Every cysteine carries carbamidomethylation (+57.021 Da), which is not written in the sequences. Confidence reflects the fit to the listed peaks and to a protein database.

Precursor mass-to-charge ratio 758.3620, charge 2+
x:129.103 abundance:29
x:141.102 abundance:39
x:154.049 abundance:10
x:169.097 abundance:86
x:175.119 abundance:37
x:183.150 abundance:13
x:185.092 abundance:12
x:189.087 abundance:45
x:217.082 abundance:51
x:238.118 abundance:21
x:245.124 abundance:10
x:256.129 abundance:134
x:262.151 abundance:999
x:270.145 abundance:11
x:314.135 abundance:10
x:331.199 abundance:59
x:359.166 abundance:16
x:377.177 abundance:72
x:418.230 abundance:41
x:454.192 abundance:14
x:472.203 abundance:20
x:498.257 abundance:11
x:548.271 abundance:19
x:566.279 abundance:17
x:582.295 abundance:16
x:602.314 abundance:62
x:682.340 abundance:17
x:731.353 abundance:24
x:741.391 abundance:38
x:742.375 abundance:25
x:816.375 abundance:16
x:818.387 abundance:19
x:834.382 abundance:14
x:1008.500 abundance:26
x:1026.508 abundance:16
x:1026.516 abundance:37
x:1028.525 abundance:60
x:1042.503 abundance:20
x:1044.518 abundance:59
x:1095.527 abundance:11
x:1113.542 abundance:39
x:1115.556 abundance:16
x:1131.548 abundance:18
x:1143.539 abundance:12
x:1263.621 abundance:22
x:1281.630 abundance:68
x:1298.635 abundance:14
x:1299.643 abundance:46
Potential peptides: no peptide assigned

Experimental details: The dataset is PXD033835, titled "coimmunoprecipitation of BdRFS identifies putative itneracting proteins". Biological source: Brachypodium distachyon. The study looks for proteins that interact with the Brachypodium distachyon Regulator of Stress and Flowering protein (BdRFS) in healthy leaf tissue. An N-terminally His-SUMO-tagged BdRFS, truncated by its first 45 residues to make it soluble, was used as bait for co-immunoprecipitation, and the eluted proteins were identified by LC-MS/MS. Recorded for this sample: material: leaf; health: healthy; extract: co-immunoprecipitation eluate, in-gel trypsin digest. Digestion enzyme: trypsin. The measurements were made on Q Exactive HF. Charge deconvolution was applied to those fragments whose charge was readable.